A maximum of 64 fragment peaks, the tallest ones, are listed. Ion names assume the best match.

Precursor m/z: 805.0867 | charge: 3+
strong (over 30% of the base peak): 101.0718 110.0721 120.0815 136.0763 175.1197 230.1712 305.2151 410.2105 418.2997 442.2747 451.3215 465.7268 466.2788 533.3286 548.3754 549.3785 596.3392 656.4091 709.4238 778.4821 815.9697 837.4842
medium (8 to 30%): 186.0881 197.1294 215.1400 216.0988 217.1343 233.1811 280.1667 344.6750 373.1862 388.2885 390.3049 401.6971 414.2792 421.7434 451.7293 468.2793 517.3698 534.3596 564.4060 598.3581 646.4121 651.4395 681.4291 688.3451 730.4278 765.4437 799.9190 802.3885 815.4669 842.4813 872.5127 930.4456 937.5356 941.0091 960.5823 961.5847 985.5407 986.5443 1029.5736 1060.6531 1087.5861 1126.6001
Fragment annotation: y1 451.32 | y2 598.36 | y4 842.48 | y4^2 421.74 | b1 468.28 | b2 596.34 | b3 709.42 | b4 837.48 | y2-CH4SO 534.36 | y4-CH4SO 778.48 | a3 681.43 | imm. Q 101.07 | imm. F 120.08 | imm. Y 136.08 | tag ion 305.22
Possible peptides:
1. [TMTpro]-YQLQSQENFEPFM[Oxidation]K[TMTpro] [confident]
Molecular formula: C97[13C]14H167N21[15N]4O32S | Precursor error: +4.2 ppm | Matched intensity: 34% | Precursor neutral mass: 2412.238 Da | Order not fixed by the main ion series: S5-E10, P11-F12

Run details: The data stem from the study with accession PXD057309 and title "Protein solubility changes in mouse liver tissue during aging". Sample source (organism): Mus musculus. Experimental condition: run type: fraction series; material: liver; fraction: 48. Enzyme: trypsin. Instrument: Orbitrap Exploris 480; fragmentation: HCD.